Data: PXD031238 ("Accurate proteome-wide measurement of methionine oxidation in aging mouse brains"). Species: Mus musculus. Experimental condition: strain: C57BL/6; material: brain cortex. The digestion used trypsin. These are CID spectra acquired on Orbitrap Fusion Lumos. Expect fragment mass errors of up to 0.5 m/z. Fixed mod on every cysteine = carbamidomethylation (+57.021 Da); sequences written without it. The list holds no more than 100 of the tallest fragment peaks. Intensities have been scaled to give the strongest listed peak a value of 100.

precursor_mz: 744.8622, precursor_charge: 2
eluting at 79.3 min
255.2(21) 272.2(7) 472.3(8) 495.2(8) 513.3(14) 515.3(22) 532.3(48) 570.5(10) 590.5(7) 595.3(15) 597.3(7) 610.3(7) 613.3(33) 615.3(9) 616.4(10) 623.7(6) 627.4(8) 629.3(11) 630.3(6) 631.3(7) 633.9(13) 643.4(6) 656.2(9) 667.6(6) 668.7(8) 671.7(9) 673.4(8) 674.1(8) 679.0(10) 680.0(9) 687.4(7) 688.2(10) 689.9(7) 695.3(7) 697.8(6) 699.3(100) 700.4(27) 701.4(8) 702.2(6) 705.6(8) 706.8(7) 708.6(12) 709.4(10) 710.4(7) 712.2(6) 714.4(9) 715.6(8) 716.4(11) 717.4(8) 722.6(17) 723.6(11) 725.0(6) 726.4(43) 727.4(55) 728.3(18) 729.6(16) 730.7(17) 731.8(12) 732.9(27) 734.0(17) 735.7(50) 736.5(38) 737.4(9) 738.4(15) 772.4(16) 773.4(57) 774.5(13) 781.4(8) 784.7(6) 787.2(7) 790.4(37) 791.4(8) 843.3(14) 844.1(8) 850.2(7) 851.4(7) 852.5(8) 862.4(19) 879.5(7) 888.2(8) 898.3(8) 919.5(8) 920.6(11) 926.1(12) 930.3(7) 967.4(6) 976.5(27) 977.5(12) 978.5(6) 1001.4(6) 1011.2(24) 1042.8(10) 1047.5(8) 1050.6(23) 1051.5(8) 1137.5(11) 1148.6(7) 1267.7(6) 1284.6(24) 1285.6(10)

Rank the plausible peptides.
LLNTAGGYPYSFW (0.99)

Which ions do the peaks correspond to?
699.3: y5; 862.4: y6; 919.5: y7; 976.5: y8; 1047.5: y9; 1148.6: y10; 513.3: b5; 570.5: b6; 627.4: b7; 790.4: b8; 1050.6: b10; 1137.5: b11; 1284.6: b12; 495.2: b5-18; 610.3: b7-17; 772.4: b8-18; 773.4: b8-17; 1267.7: b12-17; 735.7: prec-18^2; 700.4: y5 isotope; 774.5: b8-17 isotope; 791.4: b8 isotope; 977.5: y8 isotope; 1051.5: b10 isotope; 1285.6: b12 isotope